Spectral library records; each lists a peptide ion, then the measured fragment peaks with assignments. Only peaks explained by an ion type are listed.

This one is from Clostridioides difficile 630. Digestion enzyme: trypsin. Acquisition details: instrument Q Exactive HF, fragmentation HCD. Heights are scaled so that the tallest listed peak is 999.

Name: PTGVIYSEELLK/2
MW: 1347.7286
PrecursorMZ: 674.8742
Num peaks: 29
129.103 632 y1-H2O
130.087 314 y1-NH3
136.076 321 Y immonium
147.113 486 y1
171.113 878 a2
181.098 259 b2-H2O
199.108 643 b2
215.140 100 internal EL-CO
228.134 68 a3
238.119 585 b3-H2O
242.185 69 y2-H2O
243.134 96 internal EL
256.129 712 b3
258.145 182 internal TGV
260.197 194 y2
327.203 968 a4
346.125 89 internal SEE
355.198 783 b4
373.283 80 y3
440.288 76 a5
468.283 83 b5
502.325 205 y4
718.397 512 y6
881.462 999 y7
976.464 88 b9
994.547 943 y8
1093.606 76 y9
1150.639 795 y10
1251.689 399 y11
Assignment confidence: secure, 99%

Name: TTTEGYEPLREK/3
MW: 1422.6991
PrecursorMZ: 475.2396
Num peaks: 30
102.055 231 E immonium
129.103 250 y1-H2O
130.087 812 y1-NH3
136.076 440 Y immonium
147.113 154 y1
175.108 394 a2
185.092 228 b2-H2O
193.097 173 internal GY-CO
203.103 494 b2
221.093 100 internal GY
231.098 204 internal TE
258.145 73 y2-H2O
270.108 50 internal TEG-H2O
288.119 135 internal TEG
293.113 42 internal YE
321.701 197 y5++
377.218 84 y6-H2O++
432.256 90 y3
496.265 134 y8++
545.340 127 y4
551.781 68 y9-H2O++
560.789 47 y9++
611.308 90 y10++
624.387 40 y5-H2O
625.362 50 y5-NH3
642.394 999 y5
753.428 79 y6-H2O
771.438 232 y6
934.499 68 y7
991.521 381 y8
Assignment confidence: secure, 99%